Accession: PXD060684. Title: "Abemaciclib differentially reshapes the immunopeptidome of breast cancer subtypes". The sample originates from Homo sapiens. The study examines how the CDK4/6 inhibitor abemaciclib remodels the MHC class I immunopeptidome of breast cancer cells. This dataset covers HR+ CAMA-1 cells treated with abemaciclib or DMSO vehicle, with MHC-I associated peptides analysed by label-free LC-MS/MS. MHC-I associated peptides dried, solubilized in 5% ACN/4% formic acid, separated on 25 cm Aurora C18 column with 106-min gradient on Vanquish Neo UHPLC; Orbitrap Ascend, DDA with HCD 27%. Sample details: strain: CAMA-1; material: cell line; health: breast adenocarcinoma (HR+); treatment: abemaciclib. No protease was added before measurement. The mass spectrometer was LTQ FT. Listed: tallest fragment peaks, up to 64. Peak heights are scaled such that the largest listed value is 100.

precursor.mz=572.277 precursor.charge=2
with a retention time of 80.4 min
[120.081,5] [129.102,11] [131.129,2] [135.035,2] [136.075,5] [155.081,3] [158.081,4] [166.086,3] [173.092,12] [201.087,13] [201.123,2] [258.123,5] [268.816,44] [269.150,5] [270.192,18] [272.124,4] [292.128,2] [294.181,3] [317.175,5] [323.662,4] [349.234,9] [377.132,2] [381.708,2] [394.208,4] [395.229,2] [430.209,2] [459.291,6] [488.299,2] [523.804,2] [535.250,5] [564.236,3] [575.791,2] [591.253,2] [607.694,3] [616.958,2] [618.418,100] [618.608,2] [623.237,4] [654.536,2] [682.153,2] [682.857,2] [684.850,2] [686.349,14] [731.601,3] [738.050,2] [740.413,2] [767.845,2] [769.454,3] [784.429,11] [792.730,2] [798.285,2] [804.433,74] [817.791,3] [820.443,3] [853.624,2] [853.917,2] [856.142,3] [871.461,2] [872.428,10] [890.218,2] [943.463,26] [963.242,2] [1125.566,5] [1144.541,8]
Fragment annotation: 166.086 -> y1 | 294.181 -> y2 | 395.229 -> y3 | 686.349 -> y5 | 872.428 -> y6 | 943.463 -> y7 | 201.087 -> b2 | 272.124 -> b3 | 173.092 -> a2 | 120.081 -> imm F | 136.075 -> imm Y
Peptide matches: {"AEAWYQTKF": "99%"}
PTMs: none
Organism: Homo sapiens
Observed mass: 1142.539 Da